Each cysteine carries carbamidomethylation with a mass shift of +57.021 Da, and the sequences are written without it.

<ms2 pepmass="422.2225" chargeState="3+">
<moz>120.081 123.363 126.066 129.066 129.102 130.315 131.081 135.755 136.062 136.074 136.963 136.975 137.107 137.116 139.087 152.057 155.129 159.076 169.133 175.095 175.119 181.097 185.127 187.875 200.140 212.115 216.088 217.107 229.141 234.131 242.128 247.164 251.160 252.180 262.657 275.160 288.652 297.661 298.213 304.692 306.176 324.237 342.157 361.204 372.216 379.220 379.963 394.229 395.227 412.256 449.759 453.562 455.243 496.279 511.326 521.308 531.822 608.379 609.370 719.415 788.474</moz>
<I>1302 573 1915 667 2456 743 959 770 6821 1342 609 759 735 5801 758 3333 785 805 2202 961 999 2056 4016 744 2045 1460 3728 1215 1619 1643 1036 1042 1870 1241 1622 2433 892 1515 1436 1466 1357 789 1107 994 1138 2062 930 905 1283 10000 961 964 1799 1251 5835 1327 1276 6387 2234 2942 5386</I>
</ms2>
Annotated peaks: y3 = 412.26 | y5 = 608.38 | y4 = 511.33 | y7-H3PO4 = 788.47 | y1 = 185.13 | b3 = 379.22 | b2 = 251.16 | b2-NH3 = 234.13 | y5²⁺ = 304.69 | y2 = 298.21 | y3-NH3 = 395.23 | b3-H2O = 361.20
Top candidate: NK[+8.0142]QPT[+79.9663]PVNIR[+10.0083]
Conf.: 0.99
Other candidates: none found
Modifications: a heavy SILAC label on K2, phosphorylation on T5 and a heavy SILAC label on R10
Elemental formula: C38[13C]12H88N11[15N]6O18P
Mass error: +0.1 ppm
Explained intensity: 36%
From protein: Chromatin target of PRMT1 protein (CHTOP, Q9Y3Y2)
Residues: 29-38
Species: Homo sapiens
Measured neutral mass: 1263.646 Da
Stretches of unproven order: N1-K2, P4-T5

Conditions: The sample analysed here came from Homo sapiens. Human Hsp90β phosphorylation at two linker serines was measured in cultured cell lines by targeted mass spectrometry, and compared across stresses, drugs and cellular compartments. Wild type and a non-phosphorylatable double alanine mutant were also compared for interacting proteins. Recorded on Orbitrap Fusion.